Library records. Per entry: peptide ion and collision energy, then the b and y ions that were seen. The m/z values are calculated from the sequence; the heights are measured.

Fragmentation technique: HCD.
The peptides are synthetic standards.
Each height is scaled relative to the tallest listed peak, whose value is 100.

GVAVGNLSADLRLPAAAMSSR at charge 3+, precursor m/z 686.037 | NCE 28
157.097 14 b2
175.119 6 y1
228.134 27 b3
327.203 6 b4
384.224 4 b5
530.290 5 y10++
586.832 18 y11++
644.346 5 y12++
679.864 8 y13++
723.380 28 y14++
779.922 14 y15++
836.944 15 y16++
865.454 100 y17++
914.989 23 y18++
950.507 26 y19++

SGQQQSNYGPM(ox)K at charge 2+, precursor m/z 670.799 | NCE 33
145.061 21 b2
147.113 28 y1
273.119 41 b3
294.148 16 y2
391.201 75 y3
401.178 19 b4
448.222 100 y4
611.286 38 y5
725.329 14 y6
812.361 59 y7
940.419 23 y8
1068.478 15 y9

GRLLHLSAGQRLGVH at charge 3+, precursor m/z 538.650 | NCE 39
156.077 100 y1
214.130 6 b2
255.145 4 y2
289.182 32 b5++
312.167 4 y3
327.214 6 b3
345.724 5 b6++
389.240 10 b7++
419.238 2 y8++
424.759 1 b8++
425.251 3 y4
440.298 29 b4
453.269 1 b9++
462.754 4 y9++
519.296 2 y10++
577.357 50 b5
581.352 4 y5
595.349 9 b11++
680.402 16 b13++
690.441 2 b6
709.410 3 y6
729.936 6 b14++
766.432 11 y7
837.469 15 y8
905.532 1 b9
924.501 28 y9
1033.590 2 b10
1037.585 4 y10

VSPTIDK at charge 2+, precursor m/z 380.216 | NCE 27
147.113 100 y1
187.108 34 b2
262.140 12 y2
287.166 72 y5++
330.682 5 y6++
375.224 14 y3
476.271 18 y4
573.324 85 y5
660.356 29 y6

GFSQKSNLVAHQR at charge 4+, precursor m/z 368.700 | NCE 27
175.119 24 y1
205.097 12 b2
220.622 19 y3++
256.140 19 y4++
303.178 26 y2
305.675 9 y5++
351.537 4 y9+++
362.217 5 y6++
419.238 4 y7++
423.234 42 y11+++
440.236 39 y3
462.754 15 y8++
511.274 100 y4
526.802 34 y9++
610.342 34 y5
723.426 5 y6
924.501 8 y8

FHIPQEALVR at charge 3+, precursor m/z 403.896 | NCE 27
175.119 27 y1
194.139 6 y3++
229.658 3 y4++
248.139 2 b4++
274.187 36 y2
285.135 41 b2
312.169 7 b5++
376.690 4 b6++
387.271 69 y3
398.219 100 b3
406.735 1 y7++
458.309 69 y4
495.271 3 b4
587.351 47 y5
623.330 89 b5
715.410 1 y6
752.373 8 b6
823.410 3 b7

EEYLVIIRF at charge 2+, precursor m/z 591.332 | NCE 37
166.086 2 y1
259.092 42 b2
322.187 12 y2
422.156 11 b3
435.271 21 y3
535.240 2 b4
548.355 79 y4
647.424 100 y5
760.508 50 y6
923.571 41 y7
1052.614 3 y8

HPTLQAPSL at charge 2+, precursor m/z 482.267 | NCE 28
110.071 3 imm H
132.102 13 y1
219.134 8 y2
235.119 21 b2
289.158 10 b5++
316.187 64 y3
324.677 8 b6++
336.167 1 b3
373.203 3 b7++
387.224 9 y4
416.719 2 b8++
449.251 5 b4
577.309 24 b5
648.346 100 b6
745.399 1 b7
832.431 16 b8

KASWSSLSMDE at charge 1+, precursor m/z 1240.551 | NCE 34
148.060 4 y1
200.139 23 b2
263.087 27 y2
287.171 49 b3
394.128 11 y3
473.251 65 b4
481.160 23 y4
560.283 57 b5
594.244 16 y5
647.315 51 b6
681.276 8 y6
760.399 100 b7
847.431 59 b8
978.471 39 b9
1093.498 71 b10

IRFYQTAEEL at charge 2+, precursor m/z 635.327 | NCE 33
132.102 44 y1
261.145 7 y2
270.192 10 b2
354.695 6 b5++
390.187 2 y3
405.219 10 b6++
417.261 5 b3
440.737 3 b7++
505.259 1 b8++
580.324 20 b4
708.383 44 b5
809.430 43 b6
880.468 58 b7
1009.510 100 b8
1138.553 33 b9
1156.563 2 y9

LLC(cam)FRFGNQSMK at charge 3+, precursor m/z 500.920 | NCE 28
147.113 4 y1
227.175 7 b2
278.153 1 y2
365.185 1 y3
387.206 2 b3
484.243 1 y8++
557.777 11 y9++
607.287 1 y5
637.792 100 y10++
664.308 1 y6
694.334 41 y11++
811.377 1 y7

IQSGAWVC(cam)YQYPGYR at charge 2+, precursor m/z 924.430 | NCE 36
175.119 14 y1
242.150 45 b2
492.257 100 y4
655.320 35 y5
946.442 34 y7
1106.472 89 y8
1205.541 54 y9
1391.620 49 y10
1606.711 54 y13